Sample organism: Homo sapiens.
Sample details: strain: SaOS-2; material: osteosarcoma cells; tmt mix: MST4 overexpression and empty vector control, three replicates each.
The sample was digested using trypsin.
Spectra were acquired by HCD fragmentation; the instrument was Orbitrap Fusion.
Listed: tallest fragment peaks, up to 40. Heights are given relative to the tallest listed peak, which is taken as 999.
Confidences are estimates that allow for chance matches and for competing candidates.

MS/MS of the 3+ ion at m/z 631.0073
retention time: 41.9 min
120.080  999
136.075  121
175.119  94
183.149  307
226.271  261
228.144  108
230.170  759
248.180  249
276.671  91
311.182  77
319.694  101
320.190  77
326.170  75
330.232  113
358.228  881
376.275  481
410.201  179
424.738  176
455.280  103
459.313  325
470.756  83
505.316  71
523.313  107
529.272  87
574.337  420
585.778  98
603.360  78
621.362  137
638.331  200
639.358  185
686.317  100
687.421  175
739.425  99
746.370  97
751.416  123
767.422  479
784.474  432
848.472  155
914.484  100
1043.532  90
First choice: [+229.1629]-QPPSQFEPLDM[+15.9949]K[+229.1629]
Confidence: 99%
PTMs: a TMT 6/10/11-plex tag on the N-terminus, oxidation on M11 and a TMT 6/10/11-plex tag on K12 | Calculated monoisotopic mass: 1889.9963 Da | Precursor error: +2.0 ppm | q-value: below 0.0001
Fragment ions: {"y1": 376.275, "y2": 523.313, "y3": 638.331, "y4": 751.416, "y5": 848.472, "y5++": 424.738, "b1": 358.228, "b2": 455.280, "b4": 639.358, "b5": 767.422, "b6": 914.484, "b7": 1043.532, "y2-CH4SO": 459.313, "y3-CH4SO": 574.337, "y4-CH4SO": 687.421, "y5-CH4SO": 784.474, "b4-H2O": 621.362, "a1": 330.232, "a5": 739.425, "int PLD": 326.170, "int PPSQ": 410.201, "int PPSQFE": 686.317, "imm. F": 120.080, "cleaved tag": 230.170}